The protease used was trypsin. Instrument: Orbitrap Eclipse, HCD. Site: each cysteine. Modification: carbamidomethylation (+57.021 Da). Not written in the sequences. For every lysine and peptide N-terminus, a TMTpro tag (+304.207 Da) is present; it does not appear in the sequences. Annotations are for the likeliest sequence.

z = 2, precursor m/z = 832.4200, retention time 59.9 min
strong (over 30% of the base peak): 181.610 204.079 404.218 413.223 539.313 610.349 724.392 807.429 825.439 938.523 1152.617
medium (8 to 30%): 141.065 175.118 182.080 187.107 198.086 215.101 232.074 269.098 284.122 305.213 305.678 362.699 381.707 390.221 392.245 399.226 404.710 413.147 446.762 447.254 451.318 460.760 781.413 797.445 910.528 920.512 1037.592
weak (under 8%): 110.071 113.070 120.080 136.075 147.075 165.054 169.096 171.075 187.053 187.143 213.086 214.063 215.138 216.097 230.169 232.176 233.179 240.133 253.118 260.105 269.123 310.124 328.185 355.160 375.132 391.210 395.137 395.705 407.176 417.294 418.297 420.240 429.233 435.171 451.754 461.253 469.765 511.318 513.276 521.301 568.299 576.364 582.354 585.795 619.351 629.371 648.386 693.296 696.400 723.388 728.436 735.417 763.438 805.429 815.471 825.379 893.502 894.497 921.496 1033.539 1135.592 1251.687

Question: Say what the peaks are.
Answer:
ion	m/z
y1+ +Y	182.080
y2+ +A	253.118
y3+ +C	413.147
b1+ +S	392.245
b2+ +F	539.313
b3+ +A	610.349
b4+ +N	724.392
b5+ +T	825.439
b6+ +L	938.523
b7+ +V	1037.592
b8+ +D	1152.617
b9+ +V	1251.687
y3-H2O+	395.137
b2-H2O+	521.301
b5-H2O+	807.429
b6-H2O+	920.512
b6-NH3+	921.496
b8-NH3+	1135.592
a2+	511.318
a3+	582.354
a4+	696.400
a5+	797.445
a6+	910.528
LVD internal	328.185
DVC internal	375.132
TLVD internal	429.233
F immonium	120.080
Y immonium	136.075
intact tag	305.213

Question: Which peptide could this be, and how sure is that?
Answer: SFANTLVDVCAY, high, 99%

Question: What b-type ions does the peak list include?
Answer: b1, b2, b3, b4, b5, b6, b7, b8 and b9.